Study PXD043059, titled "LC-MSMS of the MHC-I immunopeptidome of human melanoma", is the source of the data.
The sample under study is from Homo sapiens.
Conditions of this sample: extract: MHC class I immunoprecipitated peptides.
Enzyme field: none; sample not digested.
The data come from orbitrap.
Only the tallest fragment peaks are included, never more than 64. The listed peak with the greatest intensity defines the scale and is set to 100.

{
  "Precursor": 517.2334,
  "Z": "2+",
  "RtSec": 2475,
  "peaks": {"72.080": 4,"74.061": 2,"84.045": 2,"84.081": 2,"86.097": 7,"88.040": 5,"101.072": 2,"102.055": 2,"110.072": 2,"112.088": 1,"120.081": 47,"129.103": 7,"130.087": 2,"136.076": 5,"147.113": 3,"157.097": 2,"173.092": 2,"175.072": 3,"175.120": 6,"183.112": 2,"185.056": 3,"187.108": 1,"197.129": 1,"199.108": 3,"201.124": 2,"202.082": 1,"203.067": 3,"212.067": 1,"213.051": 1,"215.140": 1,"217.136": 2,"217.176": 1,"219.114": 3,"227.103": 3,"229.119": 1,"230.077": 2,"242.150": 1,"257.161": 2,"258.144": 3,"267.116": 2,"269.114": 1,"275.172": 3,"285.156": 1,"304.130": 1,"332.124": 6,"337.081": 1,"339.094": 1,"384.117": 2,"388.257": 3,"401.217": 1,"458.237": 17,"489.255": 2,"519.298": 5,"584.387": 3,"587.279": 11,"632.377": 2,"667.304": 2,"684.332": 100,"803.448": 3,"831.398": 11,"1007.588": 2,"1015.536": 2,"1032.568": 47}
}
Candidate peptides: {"DSFPEGPER": "confident, 99%"}
Modifications: none
Elemental formula: C44H64N12O17
Calculated monoisotopic mass: 1032.4512 Da
Error: +1.0 ppm
Bond coverage: 6 of 8
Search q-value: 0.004
Protein match: Protein deacetylase HDAC6 (HDAC6, Q9UBN7)
Position in protein: 103-111
Organism: Homo sapiens
Marked peaks:
immonium E-18	84.045
a1	88.040
immonium E	102.055
immonium R-17	112.088
immonium F	120.081
a2	175.072
y1	175.120
b2-18	185.056
int. PE-28	199.108
b2	203.067
int. PE	227.103
b3-18	332.124
y3	401.217
y4	458.237
y5	587.279
y6-17	667.304
y6	684.332
y7	831.398